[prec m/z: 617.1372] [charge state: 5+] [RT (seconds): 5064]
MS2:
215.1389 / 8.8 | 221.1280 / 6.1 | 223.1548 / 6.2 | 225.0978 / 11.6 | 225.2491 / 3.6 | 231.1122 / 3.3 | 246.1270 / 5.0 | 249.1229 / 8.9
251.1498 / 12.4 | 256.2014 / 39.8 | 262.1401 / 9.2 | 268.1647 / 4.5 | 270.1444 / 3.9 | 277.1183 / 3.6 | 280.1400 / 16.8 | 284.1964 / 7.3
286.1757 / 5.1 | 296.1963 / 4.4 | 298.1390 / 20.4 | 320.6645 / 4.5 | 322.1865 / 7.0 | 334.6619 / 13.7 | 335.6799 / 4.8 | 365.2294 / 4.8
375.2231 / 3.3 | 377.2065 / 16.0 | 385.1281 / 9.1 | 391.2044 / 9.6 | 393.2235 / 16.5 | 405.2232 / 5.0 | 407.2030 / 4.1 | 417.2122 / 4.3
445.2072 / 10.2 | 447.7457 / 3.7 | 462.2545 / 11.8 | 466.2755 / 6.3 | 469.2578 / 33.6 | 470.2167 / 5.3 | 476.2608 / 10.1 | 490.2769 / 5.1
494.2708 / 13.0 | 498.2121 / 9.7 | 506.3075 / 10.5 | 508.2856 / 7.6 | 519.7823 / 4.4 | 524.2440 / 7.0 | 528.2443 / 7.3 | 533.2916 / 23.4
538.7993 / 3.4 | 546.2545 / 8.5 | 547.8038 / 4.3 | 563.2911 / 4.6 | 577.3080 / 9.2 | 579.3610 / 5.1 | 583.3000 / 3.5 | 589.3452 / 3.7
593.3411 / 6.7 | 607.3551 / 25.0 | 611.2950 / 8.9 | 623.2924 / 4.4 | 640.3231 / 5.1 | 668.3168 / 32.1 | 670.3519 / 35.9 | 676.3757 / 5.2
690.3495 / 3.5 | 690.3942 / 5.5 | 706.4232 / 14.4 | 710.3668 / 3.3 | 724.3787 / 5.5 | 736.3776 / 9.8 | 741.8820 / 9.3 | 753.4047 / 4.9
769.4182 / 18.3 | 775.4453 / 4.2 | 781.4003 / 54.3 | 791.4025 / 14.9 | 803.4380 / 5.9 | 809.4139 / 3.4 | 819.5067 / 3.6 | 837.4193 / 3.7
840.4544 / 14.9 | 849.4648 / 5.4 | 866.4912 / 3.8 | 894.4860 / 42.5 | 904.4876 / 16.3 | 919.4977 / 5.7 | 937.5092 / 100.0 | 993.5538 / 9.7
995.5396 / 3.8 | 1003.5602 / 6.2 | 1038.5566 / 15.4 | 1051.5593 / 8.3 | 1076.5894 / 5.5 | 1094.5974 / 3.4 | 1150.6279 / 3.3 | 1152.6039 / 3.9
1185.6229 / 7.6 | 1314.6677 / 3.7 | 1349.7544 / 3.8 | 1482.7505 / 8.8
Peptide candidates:
  [Carbamidomethyl]-LLSHC[Carbamidomethyl]LLVTLAAHLPAEFTPAVHASLDK, probability 0.70
  another sequence or form, probability 0.30
Annotation:
- y9, 937.51
- b6, 781.40
- b7, 894.49
- a2, 256.20
- y6, 670.35
- y9 2+, 469.26
- b5, 668.32
- y5, 533.29
- int(PAE), 298.14
- y7, 769.42
- int(AAH), 280.14
- int(LAAH), 393.22
- y25 3+, 904.49
- y10, 1038.56
- y8, 840.45
- b5 2+, 334.66
- int(HL), 251.15
- y4, 462.25
- int(SH), 225.10
- int(PAEF), 445.21
- int(PAVHA), 476.26
- b8, 993.55
- int(LSHC[Carbamidomethyl]), 498.21
- b6 2+, 391.20
- y14 2+, 741.88
- y2, 262.14
- int(SHC[Carbamidomethyl]), 385.13
- int(FT), 249.12
- int(TL), 215.14
- y14, 1482.75
- int(PAEFT), 546.25
- b4, 508.29
- y11, 1185.62
- b2, 284.20
- int(AHL), 322.19
- int(HL-CO), 223.15
- int(FT-CO), 221.13
- y9-H2O, 919.50
- b9-H2O, 1076.59
- int(TLA), 286.18
- b4-H2O, 490.28
- a5, 640.32
- int(PAVH), 405.22
- a6, 753.40
- y6 2+, 335.68
- int(PAVHAS), 563.29
- int(PAV), 268.16
- y10 2+, 519.78
- int(FTPA), 417.21
- b9 2+, 547.80
- int(TPA), 270.14
- b12, 1349.75
- a7, 866.49
- b7 2+, 447.75
- y12, 1314.67
- int(EF), 277.12
- b9, 1094.60
- b9-H2O 2+, 538.80
- y3, 375.22
- int(FT-H2O), 231.11

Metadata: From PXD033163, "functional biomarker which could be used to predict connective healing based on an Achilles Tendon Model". This one is from Homo sapiens. Conditions of this sample: material: Achilles tendon biopsy; clinical group: acute Achilles tendon rupture; method: C18 nanoLC, Q Exactive HF, data-dependent HCD. The digesting enzyme was trypsin. The peptide ions were fragmented by HCD.